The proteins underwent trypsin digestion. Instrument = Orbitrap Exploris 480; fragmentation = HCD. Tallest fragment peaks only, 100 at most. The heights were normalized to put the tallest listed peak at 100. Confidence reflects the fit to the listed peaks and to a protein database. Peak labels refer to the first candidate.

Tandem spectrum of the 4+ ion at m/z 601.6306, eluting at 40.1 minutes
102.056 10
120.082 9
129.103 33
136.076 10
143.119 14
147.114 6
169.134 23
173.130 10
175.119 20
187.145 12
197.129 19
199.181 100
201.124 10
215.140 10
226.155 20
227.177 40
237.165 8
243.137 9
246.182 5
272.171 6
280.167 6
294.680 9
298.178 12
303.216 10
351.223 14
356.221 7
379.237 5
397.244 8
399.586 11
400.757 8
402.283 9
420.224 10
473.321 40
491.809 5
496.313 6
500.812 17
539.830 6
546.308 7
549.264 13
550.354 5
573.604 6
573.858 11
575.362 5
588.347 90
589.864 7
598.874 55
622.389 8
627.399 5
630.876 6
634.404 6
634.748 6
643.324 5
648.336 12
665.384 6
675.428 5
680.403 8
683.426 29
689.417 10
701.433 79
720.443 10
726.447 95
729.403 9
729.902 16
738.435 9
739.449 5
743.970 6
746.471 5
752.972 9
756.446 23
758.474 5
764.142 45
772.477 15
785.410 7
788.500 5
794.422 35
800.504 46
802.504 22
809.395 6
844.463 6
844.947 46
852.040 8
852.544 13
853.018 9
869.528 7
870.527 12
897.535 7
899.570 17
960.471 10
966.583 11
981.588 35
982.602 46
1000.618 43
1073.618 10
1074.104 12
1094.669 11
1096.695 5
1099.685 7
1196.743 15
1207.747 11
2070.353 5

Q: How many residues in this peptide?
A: Peptide length = 21 residues.

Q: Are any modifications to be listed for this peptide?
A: None.

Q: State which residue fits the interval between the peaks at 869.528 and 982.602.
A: It works out to 113.074, which fits leucine or isoleucine (L/I) (residue mass 113.084).

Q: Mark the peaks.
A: {"y1 +R": 175.12, "y2 +K": 303.22, "y3 +V": 402.28, "y4 +A": 473.32, "y4^2": 237.17, "y5 +D": 588.35, "y5^2": 294.68, "y6 +L": 701.43, "y6^2": 351.22, "y7 +V": 800.50, "y7^2": 400.76, "y8 +V": 899.57, "y9 +T": 1000.62, "y9^2": 500.81, "y10 +V": 1099.69, "y10^2": 550.35, "y11 +P": 1196.74, "y11^2": 598.87, "y11^3": 399.59, "y17^3": 634.40, "y18^3 +F": 683.43, "y19^3 +E": 726.45, "y20^3 +L": 764.14, "b2 +LL": 227.18, "b3 +E": 356.22, "b6 +FLR": 772.48, "b7 +P": 869.53, "b8 +L": 982.60, "b8^2": 491.81, "b10 +PK": 1207.75, "b13^2 +PVT": 752.97, "b14^2 +V": 802.50, "b15^2 +V": 852.04, "y11-H2O^2": 589.86, "b13-H2O^2": 743.97, "a2": 199.18, "int(PV-CO)": 169.13, "int(VT-CO)": 173.13, "int(PV)": 197.13, "int(VT)": 201.12, "int(LE-CO)": 215.14, "int(PK)": 226.16, "int(LE)": 243.14, "int(PVT-H2O)": 280.17, "int(PVT)": 298.18, "int(PVTV)": 397.24, "int(PVTVV)": 496.31, "int(EFLR)": 546.31, "immonium E": 102.06, "immonium F": 120.08, "b15^2 M+1": 852.54}

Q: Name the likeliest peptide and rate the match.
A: LLEFLRPLPKPVTVVLDAVKR
Match confidence: firm
Alternatives: none in contention

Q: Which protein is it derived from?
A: Nuclease SbcCD subunit C (GFC01_08195, A0A6N7IQG0, Desulfofundulus thermobenzoicus), residues 165 to 185.

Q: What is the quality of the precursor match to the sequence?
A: Calculation gives m/z 601.6267, hence an error of +6.5 ppm.

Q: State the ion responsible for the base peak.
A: The peak at m/z 199.181 is assigned to a2, which represents the first 2 residues (LL), charge 1+, minus CO.